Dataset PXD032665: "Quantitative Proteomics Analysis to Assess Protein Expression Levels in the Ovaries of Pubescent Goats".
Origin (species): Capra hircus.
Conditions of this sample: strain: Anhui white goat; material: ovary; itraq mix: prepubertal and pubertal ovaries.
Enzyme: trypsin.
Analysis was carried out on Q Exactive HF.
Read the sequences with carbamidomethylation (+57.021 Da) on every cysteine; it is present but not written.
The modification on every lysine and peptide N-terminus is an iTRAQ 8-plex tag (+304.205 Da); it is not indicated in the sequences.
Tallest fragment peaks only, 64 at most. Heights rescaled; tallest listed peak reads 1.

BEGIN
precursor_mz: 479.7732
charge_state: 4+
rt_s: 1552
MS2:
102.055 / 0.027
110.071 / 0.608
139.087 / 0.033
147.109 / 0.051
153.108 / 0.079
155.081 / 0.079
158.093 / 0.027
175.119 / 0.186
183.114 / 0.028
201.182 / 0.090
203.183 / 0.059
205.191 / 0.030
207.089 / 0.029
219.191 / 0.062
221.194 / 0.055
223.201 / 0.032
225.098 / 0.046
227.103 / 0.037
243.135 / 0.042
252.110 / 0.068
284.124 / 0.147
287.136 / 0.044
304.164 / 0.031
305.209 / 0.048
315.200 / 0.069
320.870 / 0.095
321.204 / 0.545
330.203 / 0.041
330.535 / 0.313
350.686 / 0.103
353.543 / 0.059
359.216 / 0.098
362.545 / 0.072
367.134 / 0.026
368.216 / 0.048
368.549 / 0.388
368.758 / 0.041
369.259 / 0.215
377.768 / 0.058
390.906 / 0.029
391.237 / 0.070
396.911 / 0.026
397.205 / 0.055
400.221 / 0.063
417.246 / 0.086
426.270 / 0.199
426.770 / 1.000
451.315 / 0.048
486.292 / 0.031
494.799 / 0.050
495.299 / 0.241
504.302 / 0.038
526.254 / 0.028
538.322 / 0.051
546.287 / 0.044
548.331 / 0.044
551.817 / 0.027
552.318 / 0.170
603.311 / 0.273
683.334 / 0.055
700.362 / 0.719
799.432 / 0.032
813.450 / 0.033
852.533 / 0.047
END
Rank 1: KDHNIPGELER (prob. 0.99)
Modified residues: only the fixed ones | Chemical formula: C69[13C]14H138N24[15N]2O25 | Monoisotopic mass: 1915.0737 Da | Share of listed intensity explained: 69% | Stretches of unproven order: none
What each peak is: 175.119 y1, 304.164 y2, 417.246 y3, 546.287 y4, 603.311 y5, 700.362 y6, 350.686 y6++, 813.450 y7, 369.259 b1++, 852.533 b2, 426.770 b2++, 495.299 b3++, 330.535 b3+++, 552.318 b4++, 368.549 b4+++, 538.322 b9+++, 158.093 y1-NH3, 287.136 y2-NH3, 400.221 y3-NH3, 683.334 y6-NH3, 486.292 b3-H2O++, 155.081 PG internal, 243.135 EL internal, 252.110 HN internal, 284.124 PGE internal, 367.134 DHN internal, 397.205 IPGE internal, 526.254 PGELE internal, 102.055 Imm-E, 110.071 Imm-H